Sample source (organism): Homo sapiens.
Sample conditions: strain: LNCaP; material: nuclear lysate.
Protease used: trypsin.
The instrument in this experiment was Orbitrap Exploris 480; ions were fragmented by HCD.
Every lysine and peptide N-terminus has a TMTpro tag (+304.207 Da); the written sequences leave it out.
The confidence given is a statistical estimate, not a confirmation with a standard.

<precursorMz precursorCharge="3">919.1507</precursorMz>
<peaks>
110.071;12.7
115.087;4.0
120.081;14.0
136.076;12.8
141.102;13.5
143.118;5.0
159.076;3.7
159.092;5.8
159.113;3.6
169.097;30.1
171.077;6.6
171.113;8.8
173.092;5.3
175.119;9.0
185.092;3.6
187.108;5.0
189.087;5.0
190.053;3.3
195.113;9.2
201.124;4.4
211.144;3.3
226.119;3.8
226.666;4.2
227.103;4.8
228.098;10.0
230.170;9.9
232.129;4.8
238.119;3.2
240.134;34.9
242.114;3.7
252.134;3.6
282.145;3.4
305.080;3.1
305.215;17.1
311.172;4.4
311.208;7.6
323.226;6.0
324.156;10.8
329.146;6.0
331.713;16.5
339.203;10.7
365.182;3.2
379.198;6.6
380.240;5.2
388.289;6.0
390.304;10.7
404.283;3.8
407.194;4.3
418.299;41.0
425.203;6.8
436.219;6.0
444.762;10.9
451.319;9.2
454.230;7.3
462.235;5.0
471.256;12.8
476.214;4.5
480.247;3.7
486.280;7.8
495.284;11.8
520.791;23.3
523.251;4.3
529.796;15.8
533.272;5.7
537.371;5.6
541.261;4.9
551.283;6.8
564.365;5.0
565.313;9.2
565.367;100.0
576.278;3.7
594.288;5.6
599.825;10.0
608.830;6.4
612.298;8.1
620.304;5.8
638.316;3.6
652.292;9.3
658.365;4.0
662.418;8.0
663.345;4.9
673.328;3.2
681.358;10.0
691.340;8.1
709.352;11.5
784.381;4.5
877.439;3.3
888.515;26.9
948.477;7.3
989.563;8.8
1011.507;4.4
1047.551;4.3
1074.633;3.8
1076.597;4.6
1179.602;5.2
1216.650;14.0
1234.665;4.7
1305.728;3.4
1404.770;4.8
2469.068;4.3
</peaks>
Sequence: IFPPETSASVAATPPPSTASAPAAVN
Confidence: probable, 90%
Modified residues: only the fixed ones; Elemental formula: C117[13C]7H196N28[15N]2O40; Theoretical neutral mass: 2754.4401 Da; Precursor mass error: -3.6 ppm; Backbone bonds with an ion: 11 of 25; Source protein: Poly [ADP-ribose] polymerase 1 (PARP1, P09874); Residues: 356-381; Taxon: Homo sapiens; Specificity: one end was not made by the enzyme; Order not shown by the fragments: P4-E5, A8-S9, V10-A11, A12-T13, P14-A21, P22-A24, V25-N26
Fragment ions: y2 232.129, y5 471.256, y13 1179.602, b1 418.299, b2 565.367, b3 662.418, b5 888.515, b6 989.563, b7 1076.597, b9 1234.665, b11 1404.770, y5-NH3 454.230, y7-NH3 612.298, y9-NH3 784.381, b9-H2O 1216.650, a1 390.304, a2 537.371, internal APA 240.134, internal PPS 282.145, internal APAA 311.172, internal PPE 324.156, internal PAAV 339.203, internal PPPS 379.198, internal PPET 425.203, internal PPPST 480.247, internal PPSTAS 541.261, internal PPPSTA 551.283, imm(F) 120.081, tag ion 305.215